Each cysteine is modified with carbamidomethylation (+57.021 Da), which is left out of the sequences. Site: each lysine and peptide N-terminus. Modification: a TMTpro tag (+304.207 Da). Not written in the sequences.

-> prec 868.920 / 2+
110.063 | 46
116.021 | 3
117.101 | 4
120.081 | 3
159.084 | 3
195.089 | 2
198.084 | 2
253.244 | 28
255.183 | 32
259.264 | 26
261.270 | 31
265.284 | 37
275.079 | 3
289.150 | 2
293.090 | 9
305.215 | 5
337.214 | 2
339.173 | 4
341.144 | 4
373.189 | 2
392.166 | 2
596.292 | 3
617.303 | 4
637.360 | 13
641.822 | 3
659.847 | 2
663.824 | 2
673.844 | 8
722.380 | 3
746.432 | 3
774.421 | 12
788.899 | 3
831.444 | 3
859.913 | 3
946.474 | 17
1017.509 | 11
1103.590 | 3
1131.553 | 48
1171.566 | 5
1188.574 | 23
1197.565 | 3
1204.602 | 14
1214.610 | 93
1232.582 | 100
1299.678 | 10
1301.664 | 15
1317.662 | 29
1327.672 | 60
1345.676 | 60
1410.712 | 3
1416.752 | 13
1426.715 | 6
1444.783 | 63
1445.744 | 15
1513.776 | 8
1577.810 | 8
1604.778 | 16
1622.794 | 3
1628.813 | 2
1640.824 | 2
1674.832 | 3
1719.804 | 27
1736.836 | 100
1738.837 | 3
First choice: FNAHGDANTIVCN
Estimated confidence: 0.99
Modified residues: only the fixed ones | Molecular formula: C67[13C]7H114N20[15N]2O24S | Calculated monoisotopic mass: 1735.8273 Da | Backbone bonds with an ion: 10 of 12 | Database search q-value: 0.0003 | Protein match: Galectin-1 (LGALS1, P48538) | Position in protein: 50-62 | Organism: Cricetulus griseus | Observed mass: 1735.825 Da | Stretches of unproven order: F1-A3
Ion assignments: 293.09 -> y2; 392.17 -> y3; 637.36 -> b3; 774.42 -> b4; 831.44 -> b5; 946.47 -> b6; 1017.51 -> b7; 1131.55 -> b8; 1232.58 -> b9; 1345.68 -> b10; 1604.78 -> b12; 275.08 -> y2-H2O; 1214.61 -> b9-H2O; 1327.67 -> b10-H2O; 1426.72 -> b11-H2O; 1204.60 -> a9; 859.91 -> p-H2O++; 1736.84 -> p; 195.09 -> internal HG; 373.19 -> internal IVC; 120.08 -> F immonium; 305.22 -> whole tag

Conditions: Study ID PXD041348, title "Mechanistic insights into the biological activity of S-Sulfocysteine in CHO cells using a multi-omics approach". The origin of the sample is Cricetulus griseus. Recorded for this sample: run type: fraction series; strain: CHO-K1 GS; material: cells; extract: tryptic peptides, high pH reversed-phase fraction; fraction: fraction 2. The proteins underwent trypsin digestion. Which instrument? timsTOF Pro.